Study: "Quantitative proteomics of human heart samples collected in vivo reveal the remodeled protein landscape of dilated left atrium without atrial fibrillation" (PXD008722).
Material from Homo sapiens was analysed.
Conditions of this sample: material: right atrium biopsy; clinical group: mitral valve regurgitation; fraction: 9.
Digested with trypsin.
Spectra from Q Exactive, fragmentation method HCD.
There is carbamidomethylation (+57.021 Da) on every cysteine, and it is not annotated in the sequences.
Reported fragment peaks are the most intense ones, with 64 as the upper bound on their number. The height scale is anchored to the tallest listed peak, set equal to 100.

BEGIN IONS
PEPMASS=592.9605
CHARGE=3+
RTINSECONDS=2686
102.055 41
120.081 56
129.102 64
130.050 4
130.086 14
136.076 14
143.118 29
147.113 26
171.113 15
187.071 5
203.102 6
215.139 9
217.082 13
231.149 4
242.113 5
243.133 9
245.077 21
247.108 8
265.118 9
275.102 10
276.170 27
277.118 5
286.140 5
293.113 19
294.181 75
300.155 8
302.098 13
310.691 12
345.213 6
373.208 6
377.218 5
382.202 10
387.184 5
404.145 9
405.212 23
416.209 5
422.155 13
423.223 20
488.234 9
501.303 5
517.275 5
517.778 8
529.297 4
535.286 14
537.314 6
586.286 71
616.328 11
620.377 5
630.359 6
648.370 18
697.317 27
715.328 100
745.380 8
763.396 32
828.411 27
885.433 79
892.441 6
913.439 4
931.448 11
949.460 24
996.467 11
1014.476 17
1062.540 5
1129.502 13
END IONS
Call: FKTTGLDEGLEYEFK, probability 99%
Modifications: none | Molecular formula: C82H121N17O27 | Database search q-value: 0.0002 | From protein: Titin (TTN, Q8WZ42) | Protein positions: 25491-25505 | Species: Homo sapiens | Measured neutral mass: 1775.860 Da
Peak identities:
* 147.113 = y1
* 294.181 = y2
* 423.223 = y3
* 586.286 = y4
* 715.328 = y5
* 828.411 = y6
* 885.433 = y7
* 1014.476 = y8
* 1129.502 = y9
* 276.170 = b2
* 377.218 = b3
* 535.286 = b5
* 648.370 = b6
* 763.396 = b7
* 382.202 = b7++
* 892.441 = b8
* 949.460 = b9
* 1062.540 = b10
* 129.102 = y1-H2O
* 130.086 = y1-NH3
* 405.212 = y3-H2O
* 697.317 = y5-H2O
* 996.467 = y8-H2O
* 517.275 = b5-H2O
* 630.359 = b6-H2O
* 745.380 = b7-H2O
* 931.448 = b9-H2O
* 620.377 = a6
* 143.118 = GL-CO internal
* 171.113 = GL internal
* 187.071 = EG internal
* 203.102 = TT internal
* 215.139 = LE-CO internal
* 217.082 = DE-CO internal
* 243.133 = LE internal
* 245.077 = DE internal
* 265.118 = EY-CO internal
* 275.102 = EY-H2O internal
* 277.118 = EF internal
* 286.140 = GLD internal
* 293.113 = EY internal
* 300.155 = EGL internal
* 302.098 = DEG internal
* 373.208 = TTGL internal
* 387.184 = TGLD internal
* 404.145 = EYE-H2O internal
* 422.155 = EYE internal
* 102.055 = E immonium
* 120.081 = F immonium
* 136.076 = Y immonium